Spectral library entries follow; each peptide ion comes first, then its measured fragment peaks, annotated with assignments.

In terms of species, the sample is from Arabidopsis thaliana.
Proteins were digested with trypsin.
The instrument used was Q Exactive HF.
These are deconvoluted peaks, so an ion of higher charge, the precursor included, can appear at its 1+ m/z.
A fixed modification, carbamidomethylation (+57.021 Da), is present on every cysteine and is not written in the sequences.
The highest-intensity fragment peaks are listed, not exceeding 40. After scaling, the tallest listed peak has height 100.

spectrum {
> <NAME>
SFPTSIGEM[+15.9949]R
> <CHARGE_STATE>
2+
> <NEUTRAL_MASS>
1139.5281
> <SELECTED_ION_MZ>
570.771
#m/z  Intensity  Ion
84.082  3
86.097  41  immonium L/I
87.056  3
110.072  7
120.081  12  immonium F
129.102  14
136.076  8
147.113  8
171.113  14  int. IG
175.119  8  y1+
185.165  14
186.124  5
187.145  7
199.108  19  int. PT
201.124  5  int. SI
207.113  44  a2+
212.104  4
213.160  6
215.140  5
235.107  9  b2+
251.152  5
255.147  5
279.134  8
322.153  4  y2+
444.720  4  y8-H2O++
508.217  12  y4+
521.806  5
621.304  5  y5+
644.344  6
685.875  5
708.335  20  y6+
727.392  4
750.397  14
806.944  5
809.380  12  y7+
819.377  5
842.437  32  y8-CH4SO+
906.434  100  y8+
925.450  4
926.423  5
}
Confidence in the match: confident, 99%

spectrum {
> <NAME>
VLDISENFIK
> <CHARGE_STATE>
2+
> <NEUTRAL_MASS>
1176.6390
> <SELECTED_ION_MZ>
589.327
#m/z  Intensity  Ion
86.097  52  immonium L/I
120.081  39  immonium F
129.102  5  y1-H2O+
133.086  6
136.075  12
147.113  8  y1+
155.070  5
173.128  9  int. IS-CO
175.119  6
185.165  100  a2+
200.140  5
201.123  15  int. IS
205.096  9
213.159  35  b2+
229.118  8  int. LD
244.093  6  int. EN
260.197  5  y2+
261.120  6
288.134  7
306.144  5
328.186  33  b3+
331.124  5  int. SEN
357.176  6
389.181  8
407.265  5  y3+
413.223  5
478.194  6  int. SENF
521.308  6  y4+
542.267  8
650.350  6  y5+
657.289  10
706.304  7
737.382  35  y6+
804.361  17
805.366  18
850.463  23  y7+
903.431  7
904.430  15
965.492  85  y8+
1078.574  15  y9+
}
Confidence in the match: confident, 99%

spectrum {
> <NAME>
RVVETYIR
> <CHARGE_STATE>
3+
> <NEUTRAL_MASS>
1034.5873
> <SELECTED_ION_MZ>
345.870
#m/z  Intensity  Ion
72.081  44  immonium V
74.061  29  immonium T
84.045  25  immonium E-H2O
86.097  18  immonium L/I
102.055  51  immonium E
112.087  6  immonium R-NH3
130.050  7
136.076  59  immonium Y
157.108  8  y1-H2O+
167.081  5
175.119  53  y1+
226.137  10  y3++
228.182  25  a2+
237.123  11
239.145  18
249.160  7
251.096  8
256.177  85  b2+
271.176  12  y2-NH3+
288.203  93  y2+
327.250  37  a3+
355.245  100  b3+
451.266  79  y3+
456.293  16  a4+
484.288  60  b4+
534.304  6  y4-H2O+
539.328  7
541.307  6
552.308  8
552.314  51  y4+
557.341  6  a5+
567.324  13  b5-H2O+
585.335  16  b5+
645.331  7
663.347  27  y5-H2O+
681.357  10  y5+
702.391  10
971.581  8
999.572  25
1017.581  27
}
Confidence in the match: confident, 99%